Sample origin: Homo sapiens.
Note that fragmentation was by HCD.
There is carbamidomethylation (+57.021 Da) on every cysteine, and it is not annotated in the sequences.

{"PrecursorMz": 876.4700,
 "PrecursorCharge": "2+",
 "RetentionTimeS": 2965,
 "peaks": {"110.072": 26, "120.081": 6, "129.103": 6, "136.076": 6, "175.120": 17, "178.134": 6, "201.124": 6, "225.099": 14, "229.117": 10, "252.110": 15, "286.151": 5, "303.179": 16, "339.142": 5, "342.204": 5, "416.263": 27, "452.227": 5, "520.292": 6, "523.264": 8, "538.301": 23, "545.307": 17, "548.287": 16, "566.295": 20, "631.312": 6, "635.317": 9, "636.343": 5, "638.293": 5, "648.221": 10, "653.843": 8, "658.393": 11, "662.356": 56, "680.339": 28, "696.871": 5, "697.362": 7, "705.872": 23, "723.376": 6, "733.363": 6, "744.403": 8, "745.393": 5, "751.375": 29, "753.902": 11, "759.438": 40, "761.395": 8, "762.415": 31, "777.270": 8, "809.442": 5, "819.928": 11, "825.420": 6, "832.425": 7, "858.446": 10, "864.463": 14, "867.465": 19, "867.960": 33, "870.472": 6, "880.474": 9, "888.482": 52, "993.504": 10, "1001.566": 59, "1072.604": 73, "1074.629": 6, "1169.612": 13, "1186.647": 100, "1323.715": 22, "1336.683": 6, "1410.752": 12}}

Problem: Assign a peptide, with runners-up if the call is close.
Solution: LDLSHNALETLELGAR
Match probability: 99%
Runners-up: none found

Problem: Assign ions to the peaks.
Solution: 1186.647 = y11, 1072.604 = y10, 1001.566 = y9, 662.356 = y12++, 888.482 = y8, 759.438 = y7, 867.960 = parent-NH3++, 762.415 = y14++, 751.375 = b7, 680.339 = b6, 416.263 = y4, 110.072 = imm(H), 538.301 = a5, 705.872 = y13++, 1323.715 = y12, 566.295 = b5, 867.465 = parent-H2O++, 175.120 = y1, 545.307 = y5, 303.179 = y3, 548.287 = b5-H2O, 252.110 = int(HN), 225.099 = int(SH), 864.463 = b8, 1169.612 = y11-NH3, 658.393 = y6, 819.928 = y15++, 753.902 = b14++, 993.504 = b9, 229.117 = b2, 653.843 = y12-NH3++, 697.362 = y13-NH3++, 733.363 = b7-H2O, 1336.683 = b12, 723.376 = a7, 870.472 = y8-H2O, 201.124 = a2, 339.142 = int(SHN), 696.871 = y13-H2O++, 342.204 = b3, 452.227 = int(LSHN), 286.151 = y3-NH3

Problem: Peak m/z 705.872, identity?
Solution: m/z 705.872 is y13++: the last 13 residues (SHNALETLELGAR), charge 2+.

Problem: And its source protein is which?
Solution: Transforming growth factor beta activator LRRC32 (LRRC32, Q14392), residues 368 to 383.

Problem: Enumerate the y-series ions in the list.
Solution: y1, y3, y4, y5, y6, y7, y8, y9, y10, y11, y12, y13, y14 and y15.